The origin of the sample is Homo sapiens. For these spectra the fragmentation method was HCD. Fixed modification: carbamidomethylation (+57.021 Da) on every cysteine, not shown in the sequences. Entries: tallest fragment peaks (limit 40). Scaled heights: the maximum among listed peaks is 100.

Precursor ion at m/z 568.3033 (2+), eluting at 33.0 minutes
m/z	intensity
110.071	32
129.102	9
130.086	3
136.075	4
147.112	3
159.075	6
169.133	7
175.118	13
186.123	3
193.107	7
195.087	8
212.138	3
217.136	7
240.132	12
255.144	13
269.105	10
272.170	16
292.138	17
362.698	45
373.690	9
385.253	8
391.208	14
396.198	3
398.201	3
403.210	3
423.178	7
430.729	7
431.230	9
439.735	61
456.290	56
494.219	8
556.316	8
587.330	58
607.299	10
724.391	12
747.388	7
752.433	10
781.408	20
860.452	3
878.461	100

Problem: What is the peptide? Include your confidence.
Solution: ASVPGHMALPR
Chance of being right: 99%
Other candidates: none

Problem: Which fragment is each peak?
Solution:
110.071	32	immonium H
129.102	9	?
130.086	3	?
136.075	4	?
147.112	3	?
159.075	6	b2
169.133	7	?
175.118	13	y1
186.123	3	?
193.107	7	?
195.087	8	internal GH
212.138	3	?
217.136	7	?
240.132	12	b3-H2O
255.144	13	y2-NH3
269.105	10	internal HM
272.170	16	y2
292.138	17	internal PGH
362.698	45	y6^2
373.690	9	?
385.253	8	y3
391.208	14	y7^2
396.198	3	?
398.201	3	?
403.210	3	?
423.178	7	internal PGHM
430.729	7	?
431.230	9	?
439.735	61	y8^2
456.290	56	y4
494.219	8	internal PGHMA
556.316	8	?
587.330	58	y5
607.299	10	internal PGHMAL
724.391	12	y6
747.388	7	?
752.433	10	?
781.408	20	y7
860.452	3	?
878.461	100	y8

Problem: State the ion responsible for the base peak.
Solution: The ion observed at m/z 878.461 is y8. It represents the last 8 residues (PGHMALPR), charge 1+.

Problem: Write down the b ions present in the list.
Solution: b2.